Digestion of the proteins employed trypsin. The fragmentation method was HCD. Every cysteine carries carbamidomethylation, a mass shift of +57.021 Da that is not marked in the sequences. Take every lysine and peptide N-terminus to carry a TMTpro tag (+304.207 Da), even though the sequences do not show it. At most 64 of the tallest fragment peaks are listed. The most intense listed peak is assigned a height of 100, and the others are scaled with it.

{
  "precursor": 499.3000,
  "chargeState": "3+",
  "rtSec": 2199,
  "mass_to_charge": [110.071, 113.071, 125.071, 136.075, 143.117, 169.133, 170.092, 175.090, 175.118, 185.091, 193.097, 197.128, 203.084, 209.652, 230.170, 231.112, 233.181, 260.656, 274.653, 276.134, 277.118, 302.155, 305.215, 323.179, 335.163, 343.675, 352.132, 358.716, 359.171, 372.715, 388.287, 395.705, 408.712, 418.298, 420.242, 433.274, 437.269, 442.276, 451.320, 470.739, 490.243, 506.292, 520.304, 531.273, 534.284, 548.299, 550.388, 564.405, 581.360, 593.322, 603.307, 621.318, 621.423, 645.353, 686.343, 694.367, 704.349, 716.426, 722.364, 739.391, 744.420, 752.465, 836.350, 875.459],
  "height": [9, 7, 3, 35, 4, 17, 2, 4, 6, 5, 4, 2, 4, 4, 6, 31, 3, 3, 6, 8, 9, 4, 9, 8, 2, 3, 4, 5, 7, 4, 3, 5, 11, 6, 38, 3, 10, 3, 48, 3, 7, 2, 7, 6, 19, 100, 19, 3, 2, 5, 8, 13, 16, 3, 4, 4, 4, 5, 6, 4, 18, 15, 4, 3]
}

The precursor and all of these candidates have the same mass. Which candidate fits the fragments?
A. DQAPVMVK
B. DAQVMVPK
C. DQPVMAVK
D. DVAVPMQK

The peptide is DQPVMAVK (C).

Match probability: 99%
Marked peaks: 169.133 = int PV-CO, 175.090 = int MA-CO, 197.128 = int PV, 203.084 = int MA, 302.155 = int VMA, 305.215 = whole tag, 420.242 = b1, 451.320 = y1, 520.304 = a2, 531.273 = b2-NH3, 548.299 = b2, 550.388 = y2, 621.423 = y3, 645.353 = b3, 716.426 = a4, 744.420 = b4, 752.465 = y4, 875.459 = b5